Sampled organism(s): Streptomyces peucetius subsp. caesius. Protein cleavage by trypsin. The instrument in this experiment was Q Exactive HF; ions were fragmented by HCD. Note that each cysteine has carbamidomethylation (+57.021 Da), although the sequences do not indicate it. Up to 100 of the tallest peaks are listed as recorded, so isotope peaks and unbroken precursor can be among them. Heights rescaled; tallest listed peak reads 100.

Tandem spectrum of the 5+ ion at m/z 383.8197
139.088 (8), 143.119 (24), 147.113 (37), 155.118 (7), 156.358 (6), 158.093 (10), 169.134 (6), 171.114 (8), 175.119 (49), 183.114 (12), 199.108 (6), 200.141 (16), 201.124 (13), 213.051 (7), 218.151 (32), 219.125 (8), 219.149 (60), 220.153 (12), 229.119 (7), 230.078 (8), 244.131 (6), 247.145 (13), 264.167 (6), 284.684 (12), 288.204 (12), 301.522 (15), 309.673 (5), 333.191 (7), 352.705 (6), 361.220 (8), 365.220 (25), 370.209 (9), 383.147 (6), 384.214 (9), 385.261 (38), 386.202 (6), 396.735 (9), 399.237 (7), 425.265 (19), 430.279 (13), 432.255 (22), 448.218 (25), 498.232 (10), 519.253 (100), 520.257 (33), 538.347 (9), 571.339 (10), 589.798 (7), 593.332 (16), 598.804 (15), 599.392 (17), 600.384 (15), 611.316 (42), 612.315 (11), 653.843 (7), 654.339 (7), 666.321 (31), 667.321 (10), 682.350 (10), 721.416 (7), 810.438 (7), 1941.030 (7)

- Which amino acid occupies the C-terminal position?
  K, lysine.

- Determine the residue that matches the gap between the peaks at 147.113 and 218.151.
  Gap: 71.038 | Match: alanine (A) | Residue mass: 71.037

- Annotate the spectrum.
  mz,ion
147.113,y1 +K
218.151,y2 +A
365.220,y3 +F
183.114,y3 2+
593.332,y5 +DI
361.220,y6 2+ +K
396.735,y7 2+ +A
432.255,y8 2+ +A
200.141,y2-H2O
201.124,y2-NH3
352.705,y6-NH3 2+
169.134,b3-H2O 2+
386.202,internal AAKD
399.237,internal IER
498.232,internal ERPD

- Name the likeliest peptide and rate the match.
  1. IKIERPDAEAAKDIFAK (99%)

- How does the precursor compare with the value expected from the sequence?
  Error in ppm: +2.4 (calculated m/z 383.8188).

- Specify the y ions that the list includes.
  y1, y2, y3, y5, y6, y7 and y8.

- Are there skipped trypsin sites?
  2 (after K2 and K12).